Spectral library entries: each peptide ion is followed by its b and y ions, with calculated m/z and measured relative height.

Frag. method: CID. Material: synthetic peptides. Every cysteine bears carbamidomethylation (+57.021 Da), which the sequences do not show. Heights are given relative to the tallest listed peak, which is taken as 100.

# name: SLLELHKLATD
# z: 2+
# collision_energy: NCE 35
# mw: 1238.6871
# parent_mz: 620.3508
#Product m/z	Abund	annotation
520.293	100	y9²⁺
553.832	91	b10²⁺
684.367	82	y6
556.334	68	b5
797.452	68	y7
547.309	55	y5
821.488	50	b7
1005.609	50	b9
576.835	45	y10²⁺
693.393	36	b6
411.248	32	b7²⁺
926.494	32	y8
443.250	27	b4
934.572	27	b8
463.751	23	y8²⁺
235.092	18	y2
314.207	18	b3
503.308	18	b9²⁺
1039.578	18	y9
201.123	14	b2
399.229	14	y7²⁺
342.687	9	y6²⁺

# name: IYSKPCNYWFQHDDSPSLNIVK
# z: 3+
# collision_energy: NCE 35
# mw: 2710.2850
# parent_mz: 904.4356
#Product m/z	Abund	annotation
1110.513	100	y18²⁺
812.872	49	b12²⁺
1218.076	44	y20²⁺
1233.563	29	b20²⁺
612.815	27	y11²⁺
857.509	27	y8
870.385	26	b13²⁺
1087.563	25	y10
1224.622	21	y11
863.408	19	b7
972.536	19	y9
1177.021	19	b19²⁺
770.477	17	y7
971.415	16	b15²⁺
843.418	15	y14²⁺
927.899	13	b14²⁺
1063.457	12	b17²⁺
750.378	11	y13²⁺
1174.560	9	y19²⁺
1212.551	9	b9
1283.097	9	b21²⁺
981.971	8	y16²⁺
1026.471	8	b8
1487.678	8	b11
673.424	7	y6
749.365	7	b6
1019.941	7	b16²⁺
1061.986	7	y17²⁺
1119.999	7	b18²⁺
364.187	6	b3
680.313	6	b10²⁺
924.949	6	y15²⁺
1352.680	6	y12
1359.619	6	b10
473.308	4	y4
1499.749	4	y13
589.334	3	b5
606.779	3	b9²⁺
676.844	3	y12²⁺
744.342	3	b11²⁺
359.265	2	y3
375.186	2	b6²⁺
429.258	2	y8²⁺
432.208	2	b7²⁺
486.772	2	y9²⁺
492.282	2	b4
513.739	2	b8²⁺
586.392	2	y5
544.285	1	y10²⁺
1299.608	1	y21²⁺

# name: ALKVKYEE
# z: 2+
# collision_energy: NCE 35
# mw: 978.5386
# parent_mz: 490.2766
#Product m/z	Abund	annotation
398.216	100	y6²⁺
667.330	64	y5
795.425	50	y6
454.758	24	y7²⁺
568.261	23	y4
412.292	21	b4
416.750	16	b7²⁺
832.493	10	b7
185.128	9	b2
440.166	8	y3
313.223	5	b3
540.387	5	b5
703.450	5	b6
148.060	3	y1
277.103	2	y2
352.229	1	b6²⁺

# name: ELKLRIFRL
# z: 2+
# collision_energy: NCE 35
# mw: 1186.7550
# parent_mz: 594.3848
#Product m/z	Abund	annotation
528.837	100	b8²⁺
529.863	74	y8²⁺
435.271	48	y3
473.321	23	y7²⁺
548.355	23	y4
243.134	6	b2
900.567	6	b7

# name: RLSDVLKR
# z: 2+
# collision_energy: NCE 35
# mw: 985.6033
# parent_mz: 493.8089
#Product m/z	Abund	annotation
684.404	100	b6
812.499	89	b7
571.320	81	b5
830.509	81	y7
717.425	70	y6
175.119	63	y1
472.251	63	b4
286.164	26	b5²⁺
416.298	15	y3
515.366	11	y4
270.192	7	b2
303.214	7	y2

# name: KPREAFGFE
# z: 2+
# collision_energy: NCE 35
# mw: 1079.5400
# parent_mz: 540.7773
#Product m/z	Abund	annotation
467.251	100	b8²⁺
952.452	23	y8
729.404	14	b6
476.730	12	y8²⁺
786.426	11	b7
933.494	10	b8
295.129	7	y2
582.336	7	b5
393.716	6	b7²⁺
855.400	6	y7
365.206	5	b6²⁺
499.219	5	y4
352.150	4	y3
511.299	3	b4
226.155	2	b2
382.256	2	b3
699.298	1	y6